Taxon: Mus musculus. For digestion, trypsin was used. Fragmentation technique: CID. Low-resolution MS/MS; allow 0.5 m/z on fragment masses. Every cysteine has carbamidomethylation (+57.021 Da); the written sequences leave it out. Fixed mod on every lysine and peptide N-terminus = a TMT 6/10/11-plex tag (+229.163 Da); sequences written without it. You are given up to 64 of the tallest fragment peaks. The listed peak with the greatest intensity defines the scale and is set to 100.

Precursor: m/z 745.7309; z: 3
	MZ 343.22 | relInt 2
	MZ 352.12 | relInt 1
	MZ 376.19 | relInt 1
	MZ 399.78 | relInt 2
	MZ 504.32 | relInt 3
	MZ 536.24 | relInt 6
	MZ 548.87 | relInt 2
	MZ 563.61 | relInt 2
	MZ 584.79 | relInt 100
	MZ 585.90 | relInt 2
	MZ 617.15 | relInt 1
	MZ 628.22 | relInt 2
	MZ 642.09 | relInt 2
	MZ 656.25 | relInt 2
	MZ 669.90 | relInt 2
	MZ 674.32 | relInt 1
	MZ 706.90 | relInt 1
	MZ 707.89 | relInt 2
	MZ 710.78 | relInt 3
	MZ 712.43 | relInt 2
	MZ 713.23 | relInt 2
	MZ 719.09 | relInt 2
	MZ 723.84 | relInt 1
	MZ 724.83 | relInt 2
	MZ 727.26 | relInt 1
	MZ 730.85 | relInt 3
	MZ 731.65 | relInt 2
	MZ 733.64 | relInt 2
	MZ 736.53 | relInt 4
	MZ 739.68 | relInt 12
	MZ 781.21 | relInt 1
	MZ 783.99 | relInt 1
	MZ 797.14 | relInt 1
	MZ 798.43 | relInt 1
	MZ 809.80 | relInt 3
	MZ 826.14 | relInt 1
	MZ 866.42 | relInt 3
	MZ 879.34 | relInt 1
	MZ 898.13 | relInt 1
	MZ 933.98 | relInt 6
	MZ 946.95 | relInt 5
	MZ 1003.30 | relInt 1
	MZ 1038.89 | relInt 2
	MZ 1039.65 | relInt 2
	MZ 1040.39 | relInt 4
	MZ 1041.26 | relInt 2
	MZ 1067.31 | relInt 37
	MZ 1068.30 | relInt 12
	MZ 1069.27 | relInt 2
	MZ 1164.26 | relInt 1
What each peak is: y11 at 1067.31; y19++ at 946.95; b5++ at 399.78; b9++ at 584.79; b17++ at 933.98; b11-H2O++ at 669.90; parent-H2O+++ at 739.68; y11 isotope at 1068.30
Plausible peptides:
#1 IVAERPGTN[Deamidated]STGPGPMAPPR 95%
Mods: deamidation on N9
Molecular formula: C93[13C]4H160N27[15N]O30S
Calculated mass: 2234.1680 Da
Backbone bonds with an ion: 4 of 19
From protein: Transcription intermediary factor 1-beta (Trim28, Q62318)
Organism: Mus musculus
Measured neutral mass: 2234.171 Da